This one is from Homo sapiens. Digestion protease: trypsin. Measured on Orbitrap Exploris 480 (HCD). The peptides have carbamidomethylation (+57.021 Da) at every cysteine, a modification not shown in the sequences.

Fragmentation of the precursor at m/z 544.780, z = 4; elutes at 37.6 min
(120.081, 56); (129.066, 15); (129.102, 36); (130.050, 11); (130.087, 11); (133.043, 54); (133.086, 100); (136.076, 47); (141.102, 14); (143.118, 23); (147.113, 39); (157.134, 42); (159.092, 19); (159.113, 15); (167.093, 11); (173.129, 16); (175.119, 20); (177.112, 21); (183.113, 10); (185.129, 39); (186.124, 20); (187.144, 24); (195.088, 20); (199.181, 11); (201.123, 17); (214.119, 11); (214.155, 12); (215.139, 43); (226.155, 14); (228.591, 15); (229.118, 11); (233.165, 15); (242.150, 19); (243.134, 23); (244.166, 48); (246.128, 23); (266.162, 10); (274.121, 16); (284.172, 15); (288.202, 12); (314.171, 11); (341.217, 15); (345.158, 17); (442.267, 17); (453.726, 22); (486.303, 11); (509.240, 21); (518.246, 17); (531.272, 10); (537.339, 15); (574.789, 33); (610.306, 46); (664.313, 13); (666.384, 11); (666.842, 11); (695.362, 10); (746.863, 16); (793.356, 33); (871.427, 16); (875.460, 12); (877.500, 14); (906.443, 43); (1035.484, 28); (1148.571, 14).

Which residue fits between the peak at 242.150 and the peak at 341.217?
The residue matching the gap of 99.067 is valine (V), residue mass 99.068.

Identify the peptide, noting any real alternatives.
QLVTLECLALELEENHHK
Probability correct: 0.99

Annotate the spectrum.
y1-H2O 129.102 | y1-NH3 130.087 | imm(C(cam)) 133.043 | y1 147.113 | a2 214.155 | b2 242.150 | y2-H2O 266.162 | y2 284.172 | int. ALE 314.171 | b3 341.217 | int. CLA 345.158 | b4 442.267 | y7++ 453.726 | y8-H2O++ 509.240 | y8++ 518.246 | b5-H2O 537.339 | y9++ 574.789 | y10++ 610.306 | y5 664.313 | b6-H2O 666.384 | y11++ 666.842 | y12++ 746.863 | y6 793.356 | y7 906.443 | y8 1035.484 | y9 1148.571

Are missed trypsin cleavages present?
The peptide contains none.

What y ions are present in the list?
y1, y2, y5, y6, y7, y8, y9, y10, y11 and y12.

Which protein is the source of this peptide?
Centrosome-associated protein CEP250 (CEP250, Q9BV73), residues 1551 to 1568.